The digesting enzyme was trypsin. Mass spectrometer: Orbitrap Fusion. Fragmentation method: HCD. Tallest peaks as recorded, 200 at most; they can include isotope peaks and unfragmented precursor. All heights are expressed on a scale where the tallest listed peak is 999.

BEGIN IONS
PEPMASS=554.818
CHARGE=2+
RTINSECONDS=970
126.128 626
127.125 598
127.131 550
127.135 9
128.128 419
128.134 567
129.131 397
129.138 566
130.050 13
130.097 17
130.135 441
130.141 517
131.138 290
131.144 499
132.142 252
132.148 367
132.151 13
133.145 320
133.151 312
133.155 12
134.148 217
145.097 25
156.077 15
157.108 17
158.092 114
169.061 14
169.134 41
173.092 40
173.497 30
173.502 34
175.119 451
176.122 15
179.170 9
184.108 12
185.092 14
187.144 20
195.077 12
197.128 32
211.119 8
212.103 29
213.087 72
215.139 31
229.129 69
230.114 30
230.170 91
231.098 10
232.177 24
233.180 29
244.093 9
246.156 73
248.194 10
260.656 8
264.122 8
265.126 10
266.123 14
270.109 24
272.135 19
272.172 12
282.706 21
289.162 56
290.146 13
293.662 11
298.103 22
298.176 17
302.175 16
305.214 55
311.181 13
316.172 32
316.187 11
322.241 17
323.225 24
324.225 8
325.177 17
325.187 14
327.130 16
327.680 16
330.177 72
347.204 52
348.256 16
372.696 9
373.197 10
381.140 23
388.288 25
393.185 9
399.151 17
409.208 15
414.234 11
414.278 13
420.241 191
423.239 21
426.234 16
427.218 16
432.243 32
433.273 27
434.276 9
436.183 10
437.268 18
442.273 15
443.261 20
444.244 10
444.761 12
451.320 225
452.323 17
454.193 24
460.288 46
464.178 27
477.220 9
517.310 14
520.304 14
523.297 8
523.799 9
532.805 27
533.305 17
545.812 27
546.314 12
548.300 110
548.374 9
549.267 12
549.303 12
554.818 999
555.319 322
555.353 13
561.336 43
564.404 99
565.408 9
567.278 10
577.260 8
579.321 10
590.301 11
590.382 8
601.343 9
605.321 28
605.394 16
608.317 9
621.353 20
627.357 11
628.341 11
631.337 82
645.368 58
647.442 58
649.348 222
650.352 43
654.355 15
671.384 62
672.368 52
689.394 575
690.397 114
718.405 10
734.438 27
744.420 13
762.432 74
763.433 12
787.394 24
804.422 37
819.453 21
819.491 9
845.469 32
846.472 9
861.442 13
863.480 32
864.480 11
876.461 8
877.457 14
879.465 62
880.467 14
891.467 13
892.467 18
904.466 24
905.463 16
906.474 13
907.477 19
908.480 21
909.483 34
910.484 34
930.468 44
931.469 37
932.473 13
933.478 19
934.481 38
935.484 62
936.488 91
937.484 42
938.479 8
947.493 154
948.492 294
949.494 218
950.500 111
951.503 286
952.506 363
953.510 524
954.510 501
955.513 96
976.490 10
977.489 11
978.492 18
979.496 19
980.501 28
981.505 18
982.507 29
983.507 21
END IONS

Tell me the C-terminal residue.
It is arginine (R).

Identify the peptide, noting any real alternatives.
(tmtpro)-DQTLTAR (99%)

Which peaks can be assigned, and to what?
* 126.13 = reporter ion
* 127.13 = reporter ion
* 127.13 = reporter ion
* 127.14 = reporter ion
* 128.13 = reporter ion
* 128.13 = reporter ion
* 129.13 = reporter ion
* 129.14 = reporter ion
* 130.14 = reporter ion
* 130.14 = reporter ion
* 131.14 = reporter ion
* 131.14 = reporter ion
* 132.14 = reporter ion
* 132.15 = reporter ion
* 132.15 = reporter ion
* 133.15 = reporter ion
* 133.15 = reporter ion
* 133.16 = reporter ion
* 134.15 = reporter ion
* 157.11 = y1-H2O
* 158.09 = y1-NH3
* 175.12 = y1
* 176.12 = y1 13C
* 229.13 = y2-NH3
* 246.16 = y2
* 298.18 = internal TLT-H2O
* 305.21 = tag ion
* 316.19 = internal TLT
* 330.18 = y3-NH3
* 347.20 = y3
* 420.24 = b1
* 442.27 = y4-H2O
* 443.26 = y4-NH3
* 444.24 = internal QTLT
* 460.29 = y4
* 520.30 = a2
* 545.81 = parent-H2O 2+
* 546.31 = parent-H2O 2+ 13C
* 548.30 = b2
* 549.30 = b2 13C
* 554.82 = parent 2+
* 555.32 = parent 2+ 13C
* 561.34 = y5
* 621.35 = a3
* 631.34 = b3-H2O
* 649.35 = b3
* 650.35 = b3 13C
* 671.38 = y6-H2O
* 672.37 = y6-NH3
* 689.39 = y6
* 690.40 = y6 13C
* 734.44 = a4
* 744.42 = b4-H2O
* 762.43 = b4
* 763.43 = b4 13C
* 845.47 = b5-H2O
* 846.47 = b5-H2O 13C
* 863.48 = b5
* 864.48 = b5 13C

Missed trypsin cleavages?
Missed sites: 0.

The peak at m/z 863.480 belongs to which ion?
m/z 863.480 = b5; the first 5 residues (DQTLT), charge 1+.

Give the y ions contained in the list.
y1, y2, y3, y4, y5 and y6.